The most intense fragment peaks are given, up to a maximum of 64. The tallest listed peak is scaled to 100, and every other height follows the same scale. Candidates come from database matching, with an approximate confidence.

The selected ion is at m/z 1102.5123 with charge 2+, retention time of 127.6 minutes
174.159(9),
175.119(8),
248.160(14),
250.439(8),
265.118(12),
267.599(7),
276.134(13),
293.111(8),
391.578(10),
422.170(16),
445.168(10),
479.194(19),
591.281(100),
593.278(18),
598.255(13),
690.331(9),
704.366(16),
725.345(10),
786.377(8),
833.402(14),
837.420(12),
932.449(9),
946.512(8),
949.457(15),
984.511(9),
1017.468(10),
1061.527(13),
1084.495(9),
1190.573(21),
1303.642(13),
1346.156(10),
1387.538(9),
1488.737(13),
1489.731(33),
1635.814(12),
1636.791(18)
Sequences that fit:
1) EYFGAFGEIEN[Deamidated]IELPMDTK | 0.95
Error: +3.1 ppm | Explained intensity: 58% | Backbone bonds with an ion: 10 of 18 | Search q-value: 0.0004 | Measured neutral mass: 2203.010 Da | Order not shown by the fragments: E1-Y2, F3-A5, G7-E8, N11-I12, P15-D17, T18-K19
Annotated peaks:
591.28: y5+
1489.73: y13+
1190.57: y10+
479.19: b4-H2O+
1636.79: y14+
422.17: b3-H2O+
704.37: y6+
833.40: y7+
248.16: y2+
1061.53: y9+
276.13: int(FGA)
1303.64: y11+
265.12: a2+
293.11: b2+

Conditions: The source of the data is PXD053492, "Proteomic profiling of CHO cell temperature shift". Organism(s): Cricetulus griseus. Conditions of this sample: strain: CHO-K1 (monoclonal antibody producing); material: cells; medium: SFM-II; treatment: temperature shift to 31 °C. Peptides were generated by digestion with trypsin. Fragmentation: HCD; instrument: Orbitrap Eclipse.